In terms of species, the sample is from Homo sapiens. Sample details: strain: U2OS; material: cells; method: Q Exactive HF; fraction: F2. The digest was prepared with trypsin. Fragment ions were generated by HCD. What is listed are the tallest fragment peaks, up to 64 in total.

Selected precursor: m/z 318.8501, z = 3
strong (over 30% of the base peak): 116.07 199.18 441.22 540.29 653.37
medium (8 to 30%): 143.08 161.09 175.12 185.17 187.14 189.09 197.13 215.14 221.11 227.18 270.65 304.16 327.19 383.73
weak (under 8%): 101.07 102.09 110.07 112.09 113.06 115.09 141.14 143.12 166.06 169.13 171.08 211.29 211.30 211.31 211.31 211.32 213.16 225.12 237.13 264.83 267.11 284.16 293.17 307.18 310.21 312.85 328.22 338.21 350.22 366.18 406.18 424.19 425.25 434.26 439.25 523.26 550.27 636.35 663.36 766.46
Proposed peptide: STLIVHER - moderate / STLIVHQ[Deamidated]R - very low
Precursor neutral mass: 953.528 Da
Peaks accounted for (top candidate): {"y4+": 540.29, "y3+": 441.22, "y5+": 653.37, "int(LI-CO)": 199.18, "int(TL-CO)": 187.14, "a2+": 161.09, "y4++": 270.65, "y5++": 327.19, "y3++": 221.11, "int(LI)": 227.18, "y6++": 383.73, "y1+": 175.12, "y2+": 304.16, "b2+": 189.09, "int(TL)": 215.14, "int(TL-H2O)": 197.13, "int(IV-CO)": 185.17, "immonium H": 110.07, "precursor-H2O+++": 312.85, "int(VH)": 237.13, "y4-NH3+": 523.26, "y3-NH3+": 424.19, "y7++": 434.26, "int(IV)": 213.16, "b2-H2O+": 171.08, "b3-H2O+": 284.16, "int(TLI)": 328.22, "int(IVH)": 350.22, "y6+": 766.46, "y7-H2O++": 425.25, "y5-NH3+": 636.35, "int(VHE)": 366.18, "immonium R-NH3": 112.09, "int(TLI-H2O)": 310.21, "int(HE)": 267.11}